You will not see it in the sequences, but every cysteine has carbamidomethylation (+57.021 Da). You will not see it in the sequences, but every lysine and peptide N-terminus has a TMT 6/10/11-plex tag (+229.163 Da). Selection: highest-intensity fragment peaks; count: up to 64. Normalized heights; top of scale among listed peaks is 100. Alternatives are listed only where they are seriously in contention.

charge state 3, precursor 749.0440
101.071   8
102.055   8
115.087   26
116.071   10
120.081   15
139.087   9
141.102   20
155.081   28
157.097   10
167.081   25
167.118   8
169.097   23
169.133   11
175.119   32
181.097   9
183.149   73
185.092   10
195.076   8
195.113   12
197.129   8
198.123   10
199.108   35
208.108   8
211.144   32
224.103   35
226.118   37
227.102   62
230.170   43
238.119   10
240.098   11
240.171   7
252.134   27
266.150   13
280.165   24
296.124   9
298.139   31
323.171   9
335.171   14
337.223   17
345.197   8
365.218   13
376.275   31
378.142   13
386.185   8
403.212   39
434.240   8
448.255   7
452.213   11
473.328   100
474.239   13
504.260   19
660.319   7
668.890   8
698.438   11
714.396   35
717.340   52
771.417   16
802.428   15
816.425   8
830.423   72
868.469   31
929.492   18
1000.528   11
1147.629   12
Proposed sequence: DEWGLVAPIS[Phospho]PGPLTPMR (confident)
Chemical formula: C96[13C]4H159N23[15N]O30PS; Intensity explained: 36%; Species: Homo sapiens; Measured neutral mass: 2244.110 Da; Residues whose order the peaks leave open: P8-S10, P13-L14, P16-M17
Ions assigned: {"175.119": "y_1", "403.212": "y_3", "504.260": "y_4", "714.396": "y_6", "771.417": "y_7", "868.469": "y_8", "345.197": "b_1", "474.239": "b_2", "660.319": "b_3", "717.340": "b_4", "830.423": "b_5", "929.492": "b_6", "1000.528": "b_7", "386.185": "y_3-NH3", "1147.629": "y_11-H3PO4", "802.428": "a_5", "252.134": "internal-PGP", "365.218": "internal-PGPL", "378.142": "internal-PIS[Phospho]", "102.055": "Imm-E", "230.170": "whole tag"}

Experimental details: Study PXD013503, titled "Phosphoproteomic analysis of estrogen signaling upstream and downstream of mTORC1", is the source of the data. Source organism: Homo sapiens. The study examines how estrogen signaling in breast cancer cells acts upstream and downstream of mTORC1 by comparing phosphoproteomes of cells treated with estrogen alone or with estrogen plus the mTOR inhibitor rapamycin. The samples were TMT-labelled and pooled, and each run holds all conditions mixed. Sample details: strain: MCF-7; material: cells; mixed conditions: estrogen; estrogen plus rapamycin. Acquired on Q Exactive.